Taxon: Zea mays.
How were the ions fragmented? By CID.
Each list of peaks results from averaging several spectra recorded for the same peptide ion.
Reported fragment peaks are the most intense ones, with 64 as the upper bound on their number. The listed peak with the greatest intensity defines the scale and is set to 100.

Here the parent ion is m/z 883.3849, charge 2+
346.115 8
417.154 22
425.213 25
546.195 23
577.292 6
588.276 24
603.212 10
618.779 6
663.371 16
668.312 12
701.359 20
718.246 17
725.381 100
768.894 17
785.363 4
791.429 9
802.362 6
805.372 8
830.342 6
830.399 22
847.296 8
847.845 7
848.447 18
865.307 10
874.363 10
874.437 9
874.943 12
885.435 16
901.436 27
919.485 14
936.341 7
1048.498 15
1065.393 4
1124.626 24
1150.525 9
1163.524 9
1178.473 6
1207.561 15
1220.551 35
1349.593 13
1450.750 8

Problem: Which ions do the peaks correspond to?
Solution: {"y3": 425.213, "y4": 588.276, "y5": 701.359, "y6": 830.399, "y7": 901.436, "y8": 1048.498, "y9": 1163.524, "y10": 1220.551, "y11": 1349.593, "y14^2+": 847.845, "b4": 417.154, "b5": 546.195, "b6": 603.212, "b7": 718.246, "b8": 865.307, "b9": 936.341, "b10": 1065.393, "b11": 1178.473, "b8-H2O": 847.296, "prec-H2O^2+": 874.363, "internal TDE": 346.115}

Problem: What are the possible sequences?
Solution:
  ATDEEGDFAELYMFK [99%]

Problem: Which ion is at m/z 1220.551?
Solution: Peak m/z 1220.551 -> y10: the last 10 residues (GDFAELYMFK), charge 1+.

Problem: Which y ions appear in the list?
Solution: y3, y4, y5, y6, y7, y8, y9, y10, y11 and y14.

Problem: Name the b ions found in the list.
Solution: b4, b5, b6, b7, b8, b9, b10 and b11.